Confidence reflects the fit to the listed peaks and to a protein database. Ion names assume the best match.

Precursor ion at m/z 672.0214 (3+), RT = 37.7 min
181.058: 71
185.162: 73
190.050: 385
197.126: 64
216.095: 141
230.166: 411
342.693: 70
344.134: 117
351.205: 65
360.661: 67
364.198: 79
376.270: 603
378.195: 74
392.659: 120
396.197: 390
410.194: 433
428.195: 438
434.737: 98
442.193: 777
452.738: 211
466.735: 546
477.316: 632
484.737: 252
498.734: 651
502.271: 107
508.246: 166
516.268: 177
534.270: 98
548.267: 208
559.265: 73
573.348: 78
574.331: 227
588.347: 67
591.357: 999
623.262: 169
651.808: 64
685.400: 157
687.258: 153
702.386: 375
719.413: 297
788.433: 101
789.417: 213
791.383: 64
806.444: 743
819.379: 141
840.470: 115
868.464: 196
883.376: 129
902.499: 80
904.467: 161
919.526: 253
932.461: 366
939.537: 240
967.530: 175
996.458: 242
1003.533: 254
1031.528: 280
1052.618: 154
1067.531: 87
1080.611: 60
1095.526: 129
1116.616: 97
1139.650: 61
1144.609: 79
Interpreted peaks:
y_1+	376.270
y_2+	477.316
y_3+	591.357
y_4+	719.413
y_5+	806.444
y_6+	919.526
b_1+	190.050
b_5+	687.258
b_5++	344.134
b_6++	392.659
b_7+	883.376
b_7++	442.193
b_8+	996.458
b_8++	498.734
b_9+	1095.526
b_9++	548.267
y_3-H2O+	573.348
y_3-NH3+	574.331
y_4-NH3+	702.386
y_4-H2O++	351.205
y_5-H2O+	788.433
y_5-NH3+	789.417
y_6-NH3+	902.499
b_5-CH4SO+	623.262
b_7-CH4SO+	819.379
b_8-CH4SO+	932.461
b_9-CH4SO+	1031.528
b_10-CH4SO+	1144.609
a_9+	1067.531
internal PV	197.126
internal SQ	216.095
tag ion	230.166
Proposed peptides:
  (ac)-M(ox)M(ox)GHRPVLVLSQNTK(tmt) (prob. 0.99)
Modified residues: acetylation on the N-terminus, oxidation on M1, oxidation on M2 and a TMT 6/10/11-plex tag on K15
Chemical formula: C83[13C]4H149N24[15N]O25S2
Calculated monoisotopic mass: 2013.0702 Da
Precursor error: -13.8 ppm
Explained intensity: 64%
Backbone bonds with an ion: 11 of 14
Order not fixed by the main ion series: M2-R5

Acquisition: Source organism: Mus musculus. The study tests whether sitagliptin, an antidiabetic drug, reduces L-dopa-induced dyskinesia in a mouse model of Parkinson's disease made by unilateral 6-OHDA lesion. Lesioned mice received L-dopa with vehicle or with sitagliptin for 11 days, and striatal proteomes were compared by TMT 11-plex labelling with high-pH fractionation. Recorded for this sample: run type: fraction series; material: striatum; mixed conditions: vehicle + L-dopa and sitagliptin + L-dopa; fraction: fraction 01. Proteins were digested with trypsin. Run on Orbitrap Exploris 240, fragmented with HCD.